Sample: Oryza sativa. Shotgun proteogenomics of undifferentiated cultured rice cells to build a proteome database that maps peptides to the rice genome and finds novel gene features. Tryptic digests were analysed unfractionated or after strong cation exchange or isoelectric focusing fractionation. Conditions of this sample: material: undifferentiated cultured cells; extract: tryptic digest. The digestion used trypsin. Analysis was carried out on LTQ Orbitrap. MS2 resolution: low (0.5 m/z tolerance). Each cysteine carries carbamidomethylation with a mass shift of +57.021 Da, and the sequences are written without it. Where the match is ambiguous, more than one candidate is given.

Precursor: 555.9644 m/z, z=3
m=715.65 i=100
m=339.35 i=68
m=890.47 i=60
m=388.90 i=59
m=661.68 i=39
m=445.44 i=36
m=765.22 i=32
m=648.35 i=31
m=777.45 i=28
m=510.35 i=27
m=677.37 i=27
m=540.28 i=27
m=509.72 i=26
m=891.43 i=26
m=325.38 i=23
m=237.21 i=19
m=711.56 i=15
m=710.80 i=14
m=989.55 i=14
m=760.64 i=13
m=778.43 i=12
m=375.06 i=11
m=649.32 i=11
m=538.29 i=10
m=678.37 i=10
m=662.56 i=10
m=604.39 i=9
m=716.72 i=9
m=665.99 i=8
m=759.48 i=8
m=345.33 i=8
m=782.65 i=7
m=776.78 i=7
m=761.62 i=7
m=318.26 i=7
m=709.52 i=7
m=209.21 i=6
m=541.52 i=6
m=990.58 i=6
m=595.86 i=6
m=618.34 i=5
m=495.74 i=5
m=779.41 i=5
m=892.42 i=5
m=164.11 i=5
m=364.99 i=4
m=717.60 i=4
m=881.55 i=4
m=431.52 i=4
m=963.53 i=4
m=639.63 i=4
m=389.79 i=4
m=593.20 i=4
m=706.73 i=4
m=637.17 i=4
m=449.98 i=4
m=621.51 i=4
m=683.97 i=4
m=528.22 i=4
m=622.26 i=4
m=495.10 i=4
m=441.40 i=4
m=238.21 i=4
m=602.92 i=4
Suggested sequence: HVVFGHVLEGMDVVK
Estimated confidence: secure, 99%
Elemental formula: C76H120N20O20S | Precursor mass error: +0.3 ppm | Matched intensity: 73% | Cleavages seen: 12 of 14 | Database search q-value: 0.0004 | Observed mass: 1664.871 Da
Marked peaks: 715.65 [y13²⁺], 339.35 [b6²⁺], 890.47 [y8], 388.90 [b7²⁺], 661.68 [b12²⁺], 445.44 [b8²⁺], 765.22 [y14²⁺], 648.35 [y6], 777.45 [y7], 677.37 [b6], 540.28 [b5], 509.72 [b9²⁺], 891.43 [y8 13C], 237.21 [b2], 710.80 [b13²⁺], 989.55 [y9], 760.64 [b14²⁺], 778.43 [y7 13C], 649.32 [y6 13C], 538.29 [b10²⁺], 678.37 [b6 13C], 665.99 [y12²⁺], 345.33 [y3], 318.26 [b3-H2O], 209.21 [a2], 990.58 [y9 13C]